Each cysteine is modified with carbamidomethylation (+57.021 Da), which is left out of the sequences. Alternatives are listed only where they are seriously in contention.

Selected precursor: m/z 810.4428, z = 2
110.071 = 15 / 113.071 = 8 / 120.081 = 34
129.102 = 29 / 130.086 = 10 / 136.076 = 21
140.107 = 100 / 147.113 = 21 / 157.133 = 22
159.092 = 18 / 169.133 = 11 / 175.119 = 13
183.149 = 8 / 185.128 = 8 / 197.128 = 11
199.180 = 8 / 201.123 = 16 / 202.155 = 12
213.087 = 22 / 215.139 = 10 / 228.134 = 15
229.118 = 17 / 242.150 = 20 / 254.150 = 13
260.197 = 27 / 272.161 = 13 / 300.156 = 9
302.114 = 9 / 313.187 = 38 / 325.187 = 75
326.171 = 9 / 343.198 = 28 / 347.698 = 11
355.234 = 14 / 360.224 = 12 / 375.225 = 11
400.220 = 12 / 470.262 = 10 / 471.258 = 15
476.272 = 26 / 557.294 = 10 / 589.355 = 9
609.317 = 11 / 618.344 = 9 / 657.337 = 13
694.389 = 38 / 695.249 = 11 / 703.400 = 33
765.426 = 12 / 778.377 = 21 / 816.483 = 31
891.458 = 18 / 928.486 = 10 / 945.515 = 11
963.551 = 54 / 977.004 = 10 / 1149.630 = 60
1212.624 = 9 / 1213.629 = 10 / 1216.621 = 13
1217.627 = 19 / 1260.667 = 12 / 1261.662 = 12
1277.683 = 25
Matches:
  ASK(prop)QWFINITDIK, 0.90
Modifications: propionylation on K3
Formula: C76H118N18O21
Theoretical neutral mass: 1618.8719 Da
Matched intensity: 56%
Backbone bonds with an ion: 10 of 12
Protein: Isoleucine--tRNA ligase, mitochondrial (IARS2, Q9NSE4)
Location: 477-489
Species: Homo sapiens
Observed mass: 1618.871 Da
Order not shown by the fragments: A1-K3
Fragment assignments: immonium F at 120.081; y1-H2O at 129.102; y1-NH3 at 130.086; y1 at 147.113; immonium W at 159.092; int IT-H2O at 197.128; int DI-CO at 201.123; int IT at 215.139; int IN at 228.134; int DI at 229.118; int SK(prop)-H2O at 254.150; y2 at 260.197; int SK(prop) at 272.161; int K(prop)Q at 313.187; b3-H2O at 325.187; b3-NH3 at 326.171; b3 at 343.198; y3 at 375.225; int SK(prop)Q at 400.220; b4 at 471.258; y4 at 476.272; y5 at 589.355; b5 at 657.337; y6 at 703.400; y7 at 816.483; y8 at 963.551; y9 at 1149.630; y10-NH3 at 1260.667; y10-NH3 13C at 1261.662; y10 at 1277.683

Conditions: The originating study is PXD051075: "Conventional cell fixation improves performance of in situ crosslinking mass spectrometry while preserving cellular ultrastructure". The study's record names Escherichia coli and Homo sapiens. Digestion: trypsin. Peptides were fragmented with HCD and the spectra were recorded on Orbitrap Eclipse.